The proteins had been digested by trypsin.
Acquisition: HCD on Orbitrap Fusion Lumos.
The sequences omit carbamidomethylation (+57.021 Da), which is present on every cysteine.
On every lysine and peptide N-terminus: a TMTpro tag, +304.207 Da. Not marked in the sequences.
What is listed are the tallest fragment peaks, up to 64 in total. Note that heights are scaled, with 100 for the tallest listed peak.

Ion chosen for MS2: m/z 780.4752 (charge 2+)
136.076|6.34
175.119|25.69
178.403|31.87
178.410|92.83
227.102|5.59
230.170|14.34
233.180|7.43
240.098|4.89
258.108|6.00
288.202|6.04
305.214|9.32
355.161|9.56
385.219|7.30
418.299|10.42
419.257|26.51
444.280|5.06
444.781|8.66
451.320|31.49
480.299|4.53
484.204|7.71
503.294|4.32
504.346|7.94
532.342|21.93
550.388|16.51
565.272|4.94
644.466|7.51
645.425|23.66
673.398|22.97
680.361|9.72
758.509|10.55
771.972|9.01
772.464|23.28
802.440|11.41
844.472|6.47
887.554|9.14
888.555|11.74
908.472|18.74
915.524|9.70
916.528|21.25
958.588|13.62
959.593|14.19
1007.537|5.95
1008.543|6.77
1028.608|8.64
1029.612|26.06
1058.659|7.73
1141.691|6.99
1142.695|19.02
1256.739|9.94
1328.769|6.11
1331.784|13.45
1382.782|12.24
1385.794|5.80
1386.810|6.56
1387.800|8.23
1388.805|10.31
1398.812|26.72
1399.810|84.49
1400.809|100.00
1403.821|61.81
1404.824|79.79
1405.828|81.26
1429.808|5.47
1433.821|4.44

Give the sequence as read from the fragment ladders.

Neutral mass 1558.936 Da (precursor m/z 780.4752, 2+).

y series, reading in from the C-terminus, initial value water plus a proton (19.018):
y1 175.119: +156.101 = R
y2 288.202: +113.083 = L/I
y4 503.294: +215.092 = a mass that would fit N + T, or Q + S
y6 673.398: +170.104 = a mass that would fit A + V, or G + L/I
y7 802.440: +129.042 = E
y8 915.524: +113.084 = L/I
y9 1028.608: +113.084 = L/I
y10 1141.691: +113.083 = L/I
Last y ion to whole peptide (MH+): 418.25 = N with the terminal +304.21

Reading the b ions from the N-terminus, with a proton (1.007) as the start:
b1 419.257: +418.250 = N with the terminal +304.21
b2 532.342: +113.085 = L/I
b3 645.425: +113.083 = L/I
b4 758.509: +113.084 = L/I
b5 887.554: +129.045 = E
b6 958.588: +71.034 = A

b 958.588 plus y 503.294 differs from the neutral mass plus two protons by 99.07 = V

That gives NLLLEAV{215.092}LR; these steps do not settle the rest. Read L as L or I.

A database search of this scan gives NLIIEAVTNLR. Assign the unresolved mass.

215.092: TN, 215.091 by calculation
Its calculated mass is 1558.937 Da, and the precursor gives 1558.936.

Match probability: 0.99
Annotated peaks: 419.26 -> b1; 175.12 -> y1; 645.43 -> b3; 673.40 -> y6; 532.34 -> b2; 959.59 -> b6+i; 958.59 -> b6; 802.44 -> y7; 758.51 -> b4; 915.52 -> y8; 305.21 -> cleaved tag; 887.55 -> b5; 1028.61 -> y9; 504.35 -> a2; 385.22 -> y3-NH3; 1141.69 -> y10; 288.20 -> y2; 503.29 -> y4